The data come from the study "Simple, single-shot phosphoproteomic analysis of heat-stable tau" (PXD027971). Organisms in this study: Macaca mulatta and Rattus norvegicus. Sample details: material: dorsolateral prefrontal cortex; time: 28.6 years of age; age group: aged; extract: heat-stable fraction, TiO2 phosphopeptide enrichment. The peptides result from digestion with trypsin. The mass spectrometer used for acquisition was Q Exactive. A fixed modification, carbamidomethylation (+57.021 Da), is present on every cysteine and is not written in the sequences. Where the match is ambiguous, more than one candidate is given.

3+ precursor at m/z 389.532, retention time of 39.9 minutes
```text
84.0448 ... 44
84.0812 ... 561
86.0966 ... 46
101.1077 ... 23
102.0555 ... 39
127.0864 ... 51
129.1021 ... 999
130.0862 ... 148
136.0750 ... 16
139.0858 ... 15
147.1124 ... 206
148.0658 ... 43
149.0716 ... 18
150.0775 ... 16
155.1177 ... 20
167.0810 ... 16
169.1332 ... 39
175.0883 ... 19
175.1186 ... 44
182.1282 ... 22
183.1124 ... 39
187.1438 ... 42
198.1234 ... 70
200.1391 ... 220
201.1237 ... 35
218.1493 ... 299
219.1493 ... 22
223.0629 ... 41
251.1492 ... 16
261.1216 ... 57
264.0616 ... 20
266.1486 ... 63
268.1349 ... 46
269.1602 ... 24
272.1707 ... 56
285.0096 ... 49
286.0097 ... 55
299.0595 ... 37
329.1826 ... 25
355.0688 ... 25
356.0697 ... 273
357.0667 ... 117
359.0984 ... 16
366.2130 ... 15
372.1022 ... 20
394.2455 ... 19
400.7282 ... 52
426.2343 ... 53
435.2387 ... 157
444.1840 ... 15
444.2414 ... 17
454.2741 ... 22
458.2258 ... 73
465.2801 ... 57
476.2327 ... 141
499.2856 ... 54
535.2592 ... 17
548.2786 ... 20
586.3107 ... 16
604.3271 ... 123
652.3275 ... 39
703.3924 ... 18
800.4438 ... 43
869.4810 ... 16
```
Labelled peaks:
| m/z | ion |
|---|---|
| 147.11 | y1 +K |
| 218.15 | y2 +A |
| 476.23 | y4 +EE |
| 604.33 | y5 +K |
| 703.39 | y6 +V |
| 800.44 | y7 +P |
| 400.73 | y7++ |
| 548.28 | y9++ +KS(+79.97) |
| 200.14 | b2 +AK |
| 129.10 | y1-H2O |
| 130.09 | y1-NH3 |
| 201.12 | y2-NH3 |
| 329.18 | y3-H2O |
| 458.23 | y4-H2O |
| 586.31 | y5-H2O |
| 869.48 | y8-H3PO4 |
| 435.24 | y8-H3PO4++ |
| 499.29 | y9-H3PO4++ |
| 182.13 | b2-H2O |
| 183.11 | b2-NH3 |
| 269.16 | b3-H3PO4 |
| 366.21 | b4-H3PO4 |
| 465.28 | b5-H3PO4 |
| 426.23 | b8-H3PO4++ |
| 84.04 | Imm-E-H2O |
| 84.08 | Imm-K-NH3 |
| 101.11 | Imm-K |
| 102.06 | Imm-E |
Peptide: AKS(+79.97)PVKEEAK, 0.99
Explained intensity: 70%; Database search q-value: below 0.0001; Measured neutral mass: 1165.574 Da